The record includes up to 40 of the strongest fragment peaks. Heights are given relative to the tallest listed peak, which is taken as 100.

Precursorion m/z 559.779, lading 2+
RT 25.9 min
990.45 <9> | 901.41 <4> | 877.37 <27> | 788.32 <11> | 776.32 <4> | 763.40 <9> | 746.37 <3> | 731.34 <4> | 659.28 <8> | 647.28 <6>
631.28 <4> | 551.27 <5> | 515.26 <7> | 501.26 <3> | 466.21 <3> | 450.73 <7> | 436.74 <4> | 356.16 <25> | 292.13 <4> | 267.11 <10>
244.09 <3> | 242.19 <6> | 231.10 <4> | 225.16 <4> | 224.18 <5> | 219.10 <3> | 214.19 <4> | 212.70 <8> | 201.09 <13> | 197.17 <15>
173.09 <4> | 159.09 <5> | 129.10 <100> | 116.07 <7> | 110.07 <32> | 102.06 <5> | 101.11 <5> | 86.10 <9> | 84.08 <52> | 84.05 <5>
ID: KITEYQHEA
ID confidence: very high
Formula: C49H75N13O17
Calculated monoisotopic mass: 1117.5404 Da
Intensity explained: 59%
Bond coverage: 7 of 8
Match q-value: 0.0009
Protein match: Integrator complex subunit 13 (INTS13, Q9NVM9)
Residues: 135-143
Organism: Homo sapiens
Observed mass: 1117.543 Da
Stretches of unproven order: Y5-Q6
Identified fragments: 219.10 = y2 | 356.16 = y3 | 647.28 = y5 | 776.32 = y6 | 877.37 = y7 | 990.45 = y8 | 242.19 = b2 | 763.40 = b6 | 450.73 = b7(2+) | 515.26 = b8(2+) | 201.09 = y2-H2O | 466.21 = y4-H2O | 224.18 = b2-H2O | 225.16 = b2-NH3 | 746.37 = b6-NH3 | 101.11 = a1 | 214.19 = a2 | 231.10 = internal TE | 267.11 = internal HE | 292.13 = internal YQ | 84.05 = Imm-E-H2O | 84.08 = Imm-K-NH3 | 86.10 = Imm-L/I | 102.06 = Imm-E | 110.07 = Imm-H

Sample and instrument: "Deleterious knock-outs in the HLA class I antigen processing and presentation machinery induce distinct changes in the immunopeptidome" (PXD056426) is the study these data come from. The origin of the sample is Homo sapiens. HLA-I complexes immunoprecipitated with cross-linked W6/32 antibody from 10^8 cells, C18 desalting, iRT spike-in; Easy-nLC 1200 with 450 mm C18 column, 120 min gradient, Q Exactive HF-X, DDA Top20 and DIA. Recorded for this sample: strain: HAP1; material: cultured cells; extract: HLA class I immunopeptides (W6/32 immunoprecipitation). Was there a digestion step? No, the peptides were measured without protease treatment. The fragmentation method was HCD.